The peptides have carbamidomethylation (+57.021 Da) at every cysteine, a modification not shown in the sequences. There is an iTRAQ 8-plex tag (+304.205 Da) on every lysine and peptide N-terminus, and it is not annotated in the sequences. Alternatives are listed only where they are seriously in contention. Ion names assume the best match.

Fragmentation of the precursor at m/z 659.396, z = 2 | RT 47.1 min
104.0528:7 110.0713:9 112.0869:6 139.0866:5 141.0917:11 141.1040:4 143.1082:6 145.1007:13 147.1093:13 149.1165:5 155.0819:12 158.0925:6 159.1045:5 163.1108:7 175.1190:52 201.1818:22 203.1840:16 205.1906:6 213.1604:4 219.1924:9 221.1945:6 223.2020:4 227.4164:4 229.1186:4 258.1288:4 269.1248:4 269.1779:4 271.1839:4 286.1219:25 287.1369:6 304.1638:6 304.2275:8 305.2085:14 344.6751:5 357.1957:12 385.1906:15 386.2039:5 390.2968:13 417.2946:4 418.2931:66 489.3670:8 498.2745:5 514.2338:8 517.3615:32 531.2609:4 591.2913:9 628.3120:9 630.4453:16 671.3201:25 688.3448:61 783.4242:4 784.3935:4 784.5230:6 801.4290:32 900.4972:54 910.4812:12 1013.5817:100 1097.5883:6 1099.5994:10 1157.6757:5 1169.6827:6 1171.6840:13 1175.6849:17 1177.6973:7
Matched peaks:
104.0528 imm M
112.0869 imm R-NH3
155.0819 int. PG
158.0925 y1-NH3
175.1190 y1
213.1604 int. VL
229.1186 int. VE
286.1219 int. PGM
287.1369 y2-NH3
304.1638 y2
344.6751 y6++
385.1906 int. PGMV
386.2039 y3-NH3
418.2931 b1
489.3670 a2
514.2338 int. PGMVE
517.3615 b2
591.2913 y5
630.4453 b3
671.3201 y6-NH3
688.3448 y6
783.4242 y7-H2O
784.5230 b5
801.4290 y7
900.4972 y8
First choice: LVLPGMVER, probability 0.50 / IVLPGMVER, probability 0.50
The sequence fits with Ile and with Leu.
Neutral mass: 1316.777 Da

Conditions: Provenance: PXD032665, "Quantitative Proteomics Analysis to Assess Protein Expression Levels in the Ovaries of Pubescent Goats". The sample comes from Capra hircus. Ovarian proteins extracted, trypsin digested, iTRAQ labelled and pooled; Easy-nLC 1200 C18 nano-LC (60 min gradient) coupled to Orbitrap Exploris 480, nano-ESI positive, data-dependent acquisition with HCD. Digestion was done with trypsin.